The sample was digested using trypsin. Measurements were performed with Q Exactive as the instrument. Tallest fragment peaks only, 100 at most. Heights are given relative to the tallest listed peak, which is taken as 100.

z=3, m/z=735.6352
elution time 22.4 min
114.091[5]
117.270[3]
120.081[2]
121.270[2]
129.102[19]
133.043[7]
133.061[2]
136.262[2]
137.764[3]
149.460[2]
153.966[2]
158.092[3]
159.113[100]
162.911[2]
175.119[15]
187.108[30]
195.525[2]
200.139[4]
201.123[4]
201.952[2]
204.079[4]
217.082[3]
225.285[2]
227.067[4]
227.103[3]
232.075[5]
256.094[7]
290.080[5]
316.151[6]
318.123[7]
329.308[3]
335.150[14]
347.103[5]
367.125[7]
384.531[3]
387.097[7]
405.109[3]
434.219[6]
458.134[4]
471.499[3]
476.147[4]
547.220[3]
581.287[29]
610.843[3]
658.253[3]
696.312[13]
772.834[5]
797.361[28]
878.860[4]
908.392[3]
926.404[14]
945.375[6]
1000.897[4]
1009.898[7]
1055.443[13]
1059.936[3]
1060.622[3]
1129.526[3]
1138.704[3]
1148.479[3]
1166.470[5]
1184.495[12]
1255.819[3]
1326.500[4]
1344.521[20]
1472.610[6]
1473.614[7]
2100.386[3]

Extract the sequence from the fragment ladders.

For the precursor at m/z 735.6352 in charge state 3+, the neutral mass is 2203.884 Da.

The y series is read from the C-terminus and starts from water plus a proton (19.018):
y1 175.119: +156.101 = R
y2 335.150: +160.031 = C(+57.02)
y3 434.219: +99.069 = V
y4 581.287: +147.068 = F
y5 696.312: +115.025 = D
y6 797.361: +101.049 = T
y7 926.404: +129.043 = E
y8 1055.443: +129.039 = E
y9 1184.495: +129.052 = E
y10 1344.521: +160.026 = C(+57.02)
y11 1472.610: +128.089 = K
Subtract the last y ion from the whole peptide (MH+): 732.28 = unidentified residues

b ladder from the N-terminus, baseline proton = 1.007:
b2 187.108: +186.101 = perhaps S + V (order unknown)
b3 316.151: +129.043 = E

Between the cleavages of b 316.151 and y 1472.610, by the precursor mass: 417.14 = unidentified residues

Putting the steps together: [gap 186.101]E[gap 417.14]KC(cam)EEETDFVC(cam)R. This is not a full sequence.

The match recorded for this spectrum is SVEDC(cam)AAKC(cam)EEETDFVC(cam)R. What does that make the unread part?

186.101 = SV (calculated 186.100)
417.14 = DC(cam)AA (calculated 417.132)
Its calculated mass is 2203.882 Da, and the precursor gives 2203.884.

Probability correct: 0.99
Peak labels:
* 120.081 = immonium F
* 133.043 = immonium C(cam)
* 158.092 = y1-NH3+
* 159.113 = a2+
* 175.119 = y1+
* 187.108 = b2+
* 200.139 = int. AK
* 204.079 = int. C(cam)A-CO
* 217.082 = int. TD
* 232.075 = int. C(cam)A
* 290.080 = int. C(cam)E
* 316.151 = b3+
* 318.123 = y2-NH3+
* 335.150 = y2+
* 347.103 = int. DC(cam)A
* 387.097 = int. EDC(cam)-H2O
* 405.109 = int. EDC(cam)
* 434.219 = y3+
* 476.147 = int. EDC(cam)A
* 547.220 = int. KC(cam)EE
* 581.287 = y4+
* 696.312 = y5+
* 797.361 = y6+
* 878.860 = y14-H2O++
* 908.392 = y7-H2O+
* 926.404 = y7+
* 945.375 = y15++
* 1000.897 = y16-H2O++
* 1009.898 = y16++
* 1055.443 = y8+
* 1166.470 = y9-H2O+
* 1184.495 = y9+
* 1326.500 = y10-H2O+
* 1344.521 = y10+
* 1472.610 = y11+
* 1473.614 = y11+ 13C